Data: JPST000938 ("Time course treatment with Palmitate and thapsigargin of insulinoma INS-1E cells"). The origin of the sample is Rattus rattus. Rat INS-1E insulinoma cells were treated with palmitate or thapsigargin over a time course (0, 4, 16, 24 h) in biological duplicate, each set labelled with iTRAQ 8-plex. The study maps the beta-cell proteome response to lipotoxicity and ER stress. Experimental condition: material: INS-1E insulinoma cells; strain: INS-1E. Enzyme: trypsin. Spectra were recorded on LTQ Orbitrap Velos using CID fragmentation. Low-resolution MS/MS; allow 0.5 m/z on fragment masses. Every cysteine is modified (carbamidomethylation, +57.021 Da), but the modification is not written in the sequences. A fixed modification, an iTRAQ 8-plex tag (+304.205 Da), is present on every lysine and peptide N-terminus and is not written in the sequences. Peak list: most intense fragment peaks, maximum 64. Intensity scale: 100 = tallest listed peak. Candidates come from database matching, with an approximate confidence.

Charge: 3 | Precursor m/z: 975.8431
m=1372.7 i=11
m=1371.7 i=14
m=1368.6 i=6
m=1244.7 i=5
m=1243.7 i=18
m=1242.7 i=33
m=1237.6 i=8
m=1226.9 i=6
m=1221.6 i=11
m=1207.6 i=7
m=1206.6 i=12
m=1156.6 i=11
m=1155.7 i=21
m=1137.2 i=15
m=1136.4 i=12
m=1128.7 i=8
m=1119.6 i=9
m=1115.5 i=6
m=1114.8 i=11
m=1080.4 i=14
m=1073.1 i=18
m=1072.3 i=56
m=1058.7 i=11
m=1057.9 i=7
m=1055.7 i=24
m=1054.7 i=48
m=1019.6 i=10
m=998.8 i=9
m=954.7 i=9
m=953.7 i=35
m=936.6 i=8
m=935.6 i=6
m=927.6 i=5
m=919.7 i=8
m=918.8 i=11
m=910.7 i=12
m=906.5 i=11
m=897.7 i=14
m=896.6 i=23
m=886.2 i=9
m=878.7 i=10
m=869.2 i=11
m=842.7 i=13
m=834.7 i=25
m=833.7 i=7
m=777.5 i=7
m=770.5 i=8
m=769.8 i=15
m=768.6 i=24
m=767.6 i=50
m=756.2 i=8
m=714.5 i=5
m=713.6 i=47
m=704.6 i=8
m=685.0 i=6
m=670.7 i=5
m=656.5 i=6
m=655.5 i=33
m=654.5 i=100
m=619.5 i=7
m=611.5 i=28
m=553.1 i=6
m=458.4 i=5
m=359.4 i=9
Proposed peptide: unidentified